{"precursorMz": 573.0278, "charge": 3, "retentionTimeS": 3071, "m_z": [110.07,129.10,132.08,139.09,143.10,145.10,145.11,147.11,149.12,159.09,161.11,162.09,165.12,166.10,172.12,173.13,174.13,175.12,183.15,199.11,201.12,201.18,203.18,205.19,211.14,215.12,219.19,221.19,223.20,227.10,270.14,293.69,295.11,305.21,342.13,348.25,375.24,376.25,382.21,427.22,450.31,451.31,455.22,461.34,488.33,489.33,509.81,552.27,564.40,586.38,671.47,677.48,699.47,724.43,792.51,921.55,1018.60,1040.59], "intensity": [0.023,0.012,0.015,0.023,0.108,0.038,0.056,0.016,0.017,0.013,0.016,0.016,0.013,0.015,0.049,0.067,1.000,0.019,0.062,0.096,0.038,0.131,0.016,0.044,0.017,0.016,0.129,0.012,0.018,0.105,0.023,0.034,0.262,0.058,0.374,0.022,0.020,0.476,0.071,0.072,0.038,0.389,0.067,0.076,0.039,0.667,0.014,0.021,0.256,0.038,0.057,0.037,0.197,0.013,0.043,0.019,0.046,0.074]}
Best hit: [iTRAQ8plex]-AIPLPEDIIK[iTRAQ8plex]
Estimated probability: 0.99
Modifications: an iTRAQ 8-plex tag on the N-terminus and an iTRAQ 8-plex tag on K10; Elemental formula: C66[13C]14H137N17[15N]2O21; Precursor error: -1.8 ppm; Explained intensity: 55%; Bond coverage: 9 of 9; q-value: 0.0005
What each peak is:
- 183.15: int(IP-CO)
- 199.11: int(PE-CO)
- 211.14: int(IP)
- 227.10: int(PE)
- 305.21: tag ion
- 342.13: int(PED)
- 348.25: a1
- 376.25: b1
- 451.31: y1
- 461.34: a2
- 489.33: b2
- 509.81: y6(2+)
- 552.27: int(PLPED)
- 564.40: y2
- 586.38: b3
- 671.47: a4
- 677.48: y3
- 699.47: b4
- 792.51: y4
- 921.55: y5
- 1018.60: y6
- 1040.59: b7

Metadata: The enzyme used for digestion was trypsin. Run on Q Exactive.